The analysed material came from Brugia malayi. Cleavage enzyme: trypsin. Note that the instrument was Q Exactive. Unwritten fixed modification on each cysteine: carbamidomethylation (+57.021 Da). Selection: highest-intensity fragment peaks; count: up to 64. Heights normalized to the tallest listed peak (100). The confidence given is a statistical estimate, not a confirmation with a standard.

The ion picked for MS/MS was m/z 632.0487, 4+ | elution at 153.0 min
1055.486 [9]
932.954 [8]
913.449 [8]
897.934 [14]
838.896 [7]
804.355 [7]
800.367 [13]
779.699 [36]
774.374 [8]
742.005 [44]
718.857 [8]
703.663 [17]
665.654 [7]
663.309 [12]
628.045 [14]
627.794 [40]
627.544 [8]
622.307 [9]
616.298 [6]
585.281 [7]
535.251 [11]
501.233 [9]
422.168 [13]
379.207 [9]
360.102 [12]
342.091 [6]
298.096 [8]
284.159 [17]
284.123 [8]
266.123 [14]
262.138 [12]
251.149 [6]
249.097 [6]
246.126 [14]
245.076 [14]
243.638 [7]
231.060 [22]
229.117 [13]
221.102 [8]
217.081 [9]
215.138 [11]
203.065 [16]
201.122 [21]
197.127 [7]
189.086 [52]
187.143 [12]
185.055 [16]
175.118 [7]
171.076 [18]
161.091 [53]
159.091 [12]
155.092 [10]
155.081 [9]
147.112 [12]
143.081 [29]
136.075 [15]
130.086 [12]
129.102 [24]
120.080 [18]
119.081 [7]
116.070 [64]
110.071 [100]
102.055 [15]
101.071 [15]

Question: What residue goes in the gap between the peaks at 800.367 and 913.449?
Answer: Gap 113.082: leucine or isoleucine (L/I), residue mass 113.084.

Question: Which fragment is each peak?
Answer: 147.112 y1, 262.138 y2, 422.168 y3, 535.251 y4, 663.309 y5, 800.367 y6, 913.449 y7, 718.857 y11^2+, 932.954 y15^2+, 622.307 y15^3+, 703.663 y17^3+, 742.005 y18^3+, 779.699 y19^3+, 189.086 b2, 129.102 y1-H2O, 130.086 y1-NH3, 774.374 y12-NH3^2+, 171.076 b2-H2O, 284.159 b3-H2O, 161.091 a2, 627.544 precursor-H2O^4+, 627.794 precursor-NH3^4+, 187.143 int TL-CO, 197.127 int TL-H2O, 201.122 int LD-CO, 203.065 int DD-CO, 215.138 int TL, 217.081 int DE-CO, 229.117 int LD, 231.060 int DD, 245.076 int DE, 251.149 int LH, 266.123 int QH, 298.096 int HC, 342.091 int DDE-H2O, 360.102 int DDE, 379.207 int LHQ, 101.071 imm Q, 102.055 imm E, 110.071 imm H, 628.045 precursor-NH3^4+ M+1

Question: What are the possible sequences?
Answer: STLDDEATQQHCILLHQLCDK
Probability correct: 0.99
Competing matches: n/a

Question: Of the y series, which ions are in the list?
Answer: y1, y2, y3, y4, y5, y6, y7, y11, y15, y17, y18 and y19.

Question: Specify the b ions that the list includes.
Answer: b2.